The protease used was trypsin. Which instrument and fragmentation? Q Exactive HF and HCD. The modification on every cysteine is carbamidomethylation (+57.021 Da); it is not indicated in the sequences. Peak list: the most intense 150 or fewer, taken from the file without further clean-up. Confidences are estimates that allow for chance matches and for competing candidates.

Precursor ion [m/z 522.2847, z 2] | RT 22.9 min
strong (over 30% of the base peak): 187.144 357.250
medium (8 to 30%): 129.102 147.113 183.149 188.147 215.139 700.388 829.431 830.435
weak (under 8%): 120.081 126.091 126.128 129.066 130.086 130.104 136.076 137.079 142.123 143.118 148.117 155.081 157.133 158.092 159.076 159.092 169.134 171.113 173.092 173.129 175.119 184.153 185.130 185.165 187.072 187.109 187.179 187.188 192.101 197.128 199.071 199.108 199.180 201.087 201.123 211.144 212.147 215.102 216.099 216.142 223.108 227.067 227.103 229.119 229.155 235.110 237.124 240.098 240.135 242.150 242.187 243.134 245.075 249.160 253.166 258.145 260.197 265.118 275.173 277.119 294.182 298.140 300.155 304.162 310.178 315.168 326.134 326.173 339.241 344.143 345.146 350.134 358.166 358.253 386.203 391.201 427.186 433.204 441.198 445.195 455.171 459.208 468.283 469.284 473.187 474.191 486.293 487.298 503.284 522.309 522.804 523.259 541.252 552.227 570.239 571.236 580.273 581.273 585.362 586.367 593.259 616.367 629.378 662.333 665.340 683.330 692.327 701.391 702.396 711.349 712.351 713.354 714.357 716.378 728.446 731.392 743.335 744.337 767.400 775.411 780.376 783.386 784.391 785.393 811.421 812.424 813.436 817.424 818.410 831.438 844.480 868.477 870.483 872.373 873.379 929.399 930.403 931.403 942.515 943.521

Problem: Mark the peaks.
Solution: 147.113 [y1]; 260.197 [y2]; 357.250 [y3]; 486.293 [y4]; 585.362 [y5]; 700.388 [y6]; 829.431 [y7]; 942.515 [y8]; 215.139 [b2]; 459.208 [b4]; 129.102 [y1-H2O]; 130.086 [y1-NH3]; 242.187 [y2-H2O]; 339.241 [y3-H2O]; 468.283 [y4-H2O]; 811.421 [y7-H2O]; 197.128 [b2-H2O]; 326.173 [b3-H2O]; 441.198 [b4-H2O]; 187.144 [a2]; 183.149 [internal PI-CO]; 187.109 [internal DV-CO]; 199.108 [internal EP-CO]; 201.123 [internal VE-CO]; 211.144 [internal PI]; 215.102 [internal DV]; 227.067 [internal ED-H2O]; 227.103 [internal EP]; 229.119 [internal VE]; 243.134 [internal LE]; 245.075 [internal ED]; 326.134 [internal EDV-H2O]; 344.143 [internal EDV]; 473.187 [internal EDVE]; 130.104 [y1-H2O iso1]; 148.117 [y1 iso1]; 184.153 [internal PI-CO iso1]; 188.147 [a2 iso1]; 212.147 [internal PI iso1]; 216.142 [b2 iso1]; 345.146 [internal EDV iso1]; 358.253 [y3 iso1]; 469.284 [y4-H2O iso1]; 474.191 [internal EDVE iso1]; 487.298 [y4 iso1]; 586.367 [y5 iso1]; 701.391 [y6 iso1]; 702.396 [y6 iso2]; 812.424 [y7-H2O iso1]; 830.435 [y7 iso1]; 831.438 [y7 iso2]; 943.521 [y8 iso1]

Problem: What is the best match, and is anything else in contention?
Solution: TLEDVEPIK (99%)

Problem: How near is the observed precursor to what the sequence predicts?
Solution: Against the calculated m/z of 522.2846, the error is +0.2 ppm.